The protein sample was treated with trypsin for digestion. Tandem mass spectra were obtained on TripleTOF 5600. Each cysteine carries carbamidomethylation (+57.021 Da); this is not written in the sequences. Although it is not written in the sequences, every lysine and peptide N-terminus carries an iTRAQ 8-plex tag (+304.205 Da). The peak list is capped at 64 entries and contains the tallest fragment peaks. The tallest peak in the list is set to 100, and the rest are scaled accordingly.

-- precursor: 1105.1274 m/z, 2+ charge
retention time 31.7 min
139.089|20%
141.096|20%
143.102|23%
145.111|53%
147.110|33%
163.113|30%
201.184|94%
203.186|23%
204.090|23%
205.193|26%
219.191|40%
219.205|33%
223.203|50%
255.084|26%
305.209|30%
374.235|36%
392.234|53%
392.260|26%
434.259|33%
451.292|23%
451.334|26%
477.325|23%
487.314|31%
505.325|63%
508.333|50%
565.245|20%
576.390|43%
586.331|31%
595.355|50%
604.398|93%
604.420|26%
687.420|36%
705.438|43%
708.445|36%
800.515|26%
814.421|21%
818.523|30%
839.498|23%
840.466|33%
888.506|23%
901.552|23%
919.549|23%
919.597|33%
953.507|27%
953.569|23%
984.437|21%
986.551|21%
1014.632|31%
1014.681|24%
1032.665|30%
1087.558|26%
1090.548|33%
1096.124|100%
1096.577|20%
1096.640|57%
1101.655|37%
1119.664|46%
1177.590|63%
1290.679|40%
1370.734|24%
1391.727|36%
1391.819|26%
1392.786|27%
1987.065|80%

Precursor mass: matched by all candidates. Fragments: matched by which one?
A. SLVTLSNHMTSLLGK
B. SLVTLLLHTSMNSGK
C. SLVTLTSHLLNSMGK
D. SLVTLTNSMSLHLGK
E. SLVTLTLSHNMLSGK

The answer is E. The b and y ions that match come to 5 for A, 6 for B, 6 for C, 5 for D and 8 for E.

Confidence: 0.99
Explained peaks: y2 = 508.33, y4 = 708.45, y5 = 839.50, y10 = 1391.73, b2 = 505.33, b3 = 604.40, b4 = 705.44, b5 = 818.52, b7 = 1032.67, b8 = 1119.66, b2-18 = 487.31, b4-18 = 687.42, b5-18 = 800.52, b6-18 = 901.55, b7-18 = 1014.63, b8-18 = 1101.66, a2 = 477.33, a3 = 576.39, parent-18^2+ = 1096.12, parent-17^2+ = 1096.64, cleaved tag = 305.21